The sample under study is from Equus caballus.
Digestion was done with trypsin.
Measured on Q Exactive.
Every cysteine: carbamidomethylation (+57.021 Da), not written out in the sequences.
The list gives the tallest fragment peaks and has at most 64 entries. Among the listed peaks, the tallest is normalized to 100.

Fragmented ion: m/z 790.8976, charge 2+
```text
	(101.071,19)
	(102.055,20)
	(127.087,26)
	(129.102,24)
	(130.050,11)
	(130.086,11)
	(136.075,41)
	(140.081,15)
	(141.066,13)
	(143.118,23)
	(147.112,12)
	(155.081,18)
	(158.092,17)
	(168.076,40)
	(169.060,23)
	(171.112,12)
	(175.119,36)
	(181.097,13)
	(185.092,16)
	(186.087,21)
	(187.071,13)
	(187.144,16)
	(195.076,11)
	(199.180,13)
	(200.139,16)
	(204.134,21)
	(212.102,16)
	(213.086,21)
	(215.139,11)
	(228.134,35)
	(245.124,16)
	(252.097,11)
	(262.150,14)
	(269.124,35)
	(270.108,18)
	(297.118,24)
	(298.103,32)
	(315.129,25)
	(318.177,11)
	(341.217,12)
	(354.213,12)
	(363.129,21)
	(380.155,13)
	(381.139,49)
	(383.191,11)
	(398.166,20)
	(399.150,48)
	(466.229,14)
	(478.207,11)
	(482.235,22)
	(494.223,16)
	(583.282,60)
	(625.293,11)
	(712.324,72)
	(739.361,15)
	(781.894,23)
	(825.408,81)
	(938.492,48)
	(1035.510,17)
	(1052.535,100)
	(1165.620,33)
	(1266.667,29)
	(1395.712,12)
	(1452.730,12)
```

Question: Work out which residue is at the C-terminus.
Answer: Arginine (R).

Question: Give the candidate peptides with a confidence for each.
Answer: QGETLNLLETGYSR
P(correct): 99%
Close rivals: none close

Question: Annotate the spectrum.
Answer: 175.12 y1 | 262.15 y2 | 482.24 y4 | 583.28 y5 | 712.32 y6 | 825.41 y7 | 938.49 y8 | 1052.54 y9 | 1165.62 y10 | 1266.67 y11 | 1395.71 y12 | 1452.73 y13 | 186.09 b2 | 315.13 b3 | 245.12 y2-17 | 1035.51 y9-17 | 168.08 b2-18 | 169.06 b2-17 | 297.12 b3-18 | 298.10 b3-17 | 398.17 b4-18 | 399.15 b4-17 | 625.29 b6-18 | 739.36 b7-17 | 101.07 a1 | 158.09 a2 | 781.89 precursor-18^2 | 187.07 int(GE) | 187.14 int(TL-28) | 200.14 int(LN-28) | 215.14 int(TL) | 228.13 int(LN) | 341.22 int(LNL) | 102.06 Imm-E | 136.08 Imm-Y